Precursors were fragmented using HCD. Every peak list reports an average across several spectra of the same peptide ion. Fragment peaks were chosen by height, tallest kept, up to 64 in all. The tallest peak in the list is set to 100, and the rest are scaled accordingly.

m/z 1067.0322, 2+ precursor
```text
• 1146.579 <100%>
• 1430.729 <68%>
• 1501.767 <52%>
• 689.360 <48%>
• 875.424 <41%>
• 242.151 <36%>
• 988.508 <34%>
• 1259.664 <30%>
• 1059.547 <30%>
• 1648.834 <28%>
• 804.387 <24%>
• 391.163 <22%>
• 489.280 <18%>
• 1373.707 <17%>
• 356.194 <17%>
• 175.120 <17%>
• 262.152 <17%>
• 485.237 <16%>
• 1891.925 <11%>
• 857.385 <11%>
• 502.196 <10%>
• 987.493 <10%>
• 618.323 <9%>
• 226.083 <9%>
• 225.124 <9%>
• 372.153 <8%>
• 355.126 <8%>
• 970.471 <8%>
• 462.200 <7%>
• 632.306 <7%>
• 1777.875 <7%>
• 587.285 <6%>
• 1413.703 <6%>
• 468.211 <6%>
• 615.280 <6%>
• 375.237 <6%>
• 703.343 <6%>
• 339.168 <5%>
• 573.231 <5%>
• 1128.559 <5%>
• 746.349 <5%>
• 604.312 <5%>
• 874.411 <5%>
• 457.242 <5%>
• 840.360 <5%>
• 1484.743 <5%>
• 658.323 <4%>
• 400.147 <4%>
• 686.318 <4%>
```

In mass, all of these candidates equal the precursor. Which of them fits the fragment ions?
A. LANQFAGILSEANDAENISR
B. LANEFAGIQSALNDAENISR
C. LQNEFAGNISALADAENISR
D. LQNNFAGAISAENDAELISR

Answer C: LQNEFAGNISALADAENISR.

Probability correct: 99%
What each peak is: 1146.58 -> y(11), 1430.73 -> y(14), 1501.77 -> y(15), 689.36 -> y(6), 875.42 -> y(8), 242.15 -> b(2), 988.51 -> y(9), 1259.66 -> y(12), 1059.55 -> y(10), 1648.83 -> y(16), 804.39 -> y(7), 391.16 -> int. NEF, 489.28 -> y(4), 1373.71 -> y(13), 356.19 -> b(3), 175.12 -> y(1), 262.15 -> y(2), 485.24 -> b(4), 1891.93 -> y(18), 857.39 -> b(8)-NH3, 987.49 -> b(9), 618.32 -> y(5), 225.12 -> b(2)-NH3, 372.15 -> int. QNE, 970.47 -> b(9)-NH3, 462.20 -> int. NEFA, 632.31 -> b(5), 1777.88 -> y(17), 1413.70 -> y(14)-NH3, 468.21 -> b(4)-NH3, 615.28 -> b(5)-NH3, 375.24 -> y(3), 703.34 -> b(6), 339.17 -> b(3)-NH3, 604.31 -> a(5), 874.41 -> b(8), 457.24 -> a(4), 1484.74 -> y(15)-NH3, 686.32 -> b(6)-NH3